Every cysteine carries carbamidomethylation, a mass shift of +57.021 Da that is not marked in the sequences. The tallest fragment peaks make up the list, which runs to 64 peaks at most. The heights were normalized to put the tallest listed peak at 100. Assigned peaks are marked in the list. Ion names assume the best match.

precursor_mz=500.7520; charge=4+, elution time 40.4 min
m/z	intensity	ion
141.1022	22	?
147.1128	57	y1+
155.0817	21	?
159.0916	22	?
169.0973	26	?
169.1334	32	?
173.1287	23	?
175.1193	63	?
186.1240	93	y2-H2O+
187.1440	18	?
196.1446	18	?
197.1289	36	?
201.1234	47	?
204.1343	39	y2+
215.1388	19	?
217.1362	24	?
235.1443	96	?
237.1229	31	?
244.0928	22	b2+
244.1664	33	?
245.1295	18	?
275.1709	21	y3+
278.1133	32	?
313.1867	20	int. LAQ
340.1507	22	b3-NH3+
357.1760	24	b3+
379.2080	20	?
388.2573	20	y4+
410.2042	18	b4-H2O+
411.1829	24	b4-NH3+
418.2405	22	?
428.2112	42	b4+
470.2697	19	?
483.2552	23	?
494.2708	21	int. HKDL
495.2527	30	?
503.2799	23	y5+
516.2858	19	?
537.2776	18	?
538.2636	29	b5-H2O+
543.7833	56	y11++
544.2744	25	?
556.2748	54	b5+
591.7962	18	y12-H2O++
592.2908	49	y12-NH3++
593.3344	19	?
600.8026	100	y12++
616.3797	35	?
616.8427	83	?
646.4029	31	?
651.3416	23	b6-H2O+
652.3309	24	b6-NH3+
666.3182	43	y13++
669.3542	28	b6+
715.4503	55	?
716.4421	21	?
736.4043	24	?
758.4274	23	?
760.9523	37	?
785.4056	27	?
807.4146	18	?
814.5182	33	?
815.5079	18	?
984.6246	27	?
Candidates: {"QDLAQLMNSSGSHKDLAGK": "99%"}
PTMs: none
Calculated mass: 1998.9793 Da
Mass error: -0.2 ppm
Backbone bonds with an ion: 12 of 18
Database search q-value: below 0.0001
Precursor neutral mass: 1998.979 Da

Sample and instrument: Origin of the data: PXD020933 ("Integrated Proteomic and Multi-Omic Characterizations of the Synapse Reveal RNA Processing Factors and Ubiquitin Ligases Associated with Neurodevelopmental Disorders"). Species listed for the study: Homo sapiens and Mus musculus. The sample: strain: hiPSC-derived induced neurons; material: induced neurons; time: 3 weeks; extract: postsynaptic density fraction. Proteins were cut into peptides with trypsin. Recorded with HCD fragmentation (instrument: Q Exactive).